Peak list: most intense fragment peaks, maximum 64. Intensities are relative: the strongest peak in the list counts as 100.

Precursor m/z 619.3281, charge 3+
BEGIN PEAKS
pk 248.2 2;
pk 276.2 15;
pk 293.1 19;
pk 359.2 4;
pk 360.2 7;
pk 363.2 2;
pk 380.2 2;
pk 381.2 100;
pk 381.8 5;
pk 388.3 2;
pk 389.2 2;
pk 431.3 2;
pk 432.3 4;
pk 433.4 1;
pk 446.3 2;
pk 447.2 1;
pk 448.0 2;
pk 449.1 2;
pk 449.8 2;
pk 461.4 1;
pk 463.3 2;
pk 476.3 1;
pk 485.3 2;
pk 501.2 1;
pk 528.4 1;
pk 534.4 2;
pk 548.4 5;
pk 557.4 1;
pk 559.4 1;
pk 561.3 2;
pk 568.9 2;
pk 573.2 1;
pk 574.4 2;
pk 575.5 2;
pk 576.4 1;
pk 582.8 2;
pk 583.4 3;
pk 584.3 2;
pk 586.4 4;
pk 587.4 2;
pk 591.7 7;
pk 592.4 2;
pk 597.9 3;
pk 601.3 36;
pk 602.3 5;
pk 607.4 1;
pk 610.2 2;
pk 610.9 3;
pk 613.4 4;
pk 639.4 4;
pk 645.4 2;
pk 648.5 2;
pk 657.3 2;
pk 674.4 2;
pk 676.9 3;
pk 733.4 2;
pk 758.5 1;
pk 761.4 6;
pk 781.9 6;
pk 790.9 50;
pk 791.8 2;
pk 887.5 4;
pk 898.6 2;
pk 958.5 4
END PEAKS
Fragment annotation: y2 at 276.2, b1 at 359.2, y7++ at 381.2, b8++ at 548.4, y5 at 561.3, b10-H2O++ at 639.4, y7 at 761.4, b13++ at 790.9, b6 at 887.5, b7 at 958.5
Proposed sequence: (+229.16)-EQTGLEAHSLGLDTR
Estimated confidence: 99%
Elemental formula: C75[13C]4H131N22[15N]O28; Precursor error: -0.7 ppm; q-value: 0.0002; Taxon: Mus musculus

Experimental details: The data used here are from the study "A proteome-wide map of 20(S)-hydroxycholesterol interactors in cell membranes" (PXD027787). Sample source (organism): Mus musculus. Conditions of this sample: strain: NIH3T3; material: cell lysate; extract: biotinylated 20(S)-hydroxycholesterol probe pulldown; method: TMT6plex labelling, real-time search. Enzymatic digestion was performed using trypsin. Fragmentation mode: CID. Fragment tolerance: 0.5 m/z.